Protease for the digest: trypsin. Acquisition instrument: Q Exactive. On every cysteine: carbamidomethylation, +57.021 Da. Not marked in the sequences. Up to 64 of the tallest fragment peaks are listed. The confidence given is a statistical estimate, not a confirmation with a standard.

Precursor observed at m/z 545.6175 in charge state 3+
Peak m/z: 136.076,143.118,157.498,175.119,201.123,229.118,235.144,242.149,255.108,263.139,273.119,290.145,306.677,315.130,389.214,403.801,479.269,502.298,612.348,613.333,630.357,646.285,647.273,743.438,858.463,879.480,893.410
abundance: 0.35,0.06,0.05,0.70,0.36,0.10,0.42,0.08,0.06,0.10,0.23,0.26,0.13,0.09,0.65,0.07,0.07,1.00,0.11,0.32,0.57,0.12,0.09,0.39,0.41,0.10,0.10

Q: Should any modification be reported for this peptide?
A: No, none to report.

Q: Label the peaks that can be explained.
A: 175.119 is y1 +R, 290.145 is y2 +D, 389.214 is y3 +V, 502.298 is y4 +I, 630.357 is y5 +Q, 743.438 is y6 +I, 858.463 is y7 +D, 263.139 is b2 +YV, 273.119 is y2-NH3, 612.348 is y5-H2O, 613.333 is y5-NH3, 306.677 is y5-H2O 2+, 646.285 is b6-H2O, 647.273 is b6-NH3, 235.144 is a2, 201.123 is int. SI, 229.118 is int. VE, 242.149 is int. IQ, 315.130 is int. ENA, 136.076 is imm Y

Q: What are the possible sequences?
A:
1) YVENASIDIQIVDR | very strong

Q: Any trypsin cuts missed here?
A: No, none.

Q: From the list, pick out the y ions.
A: y1, y2, y3, y4, y5, y6 and y7.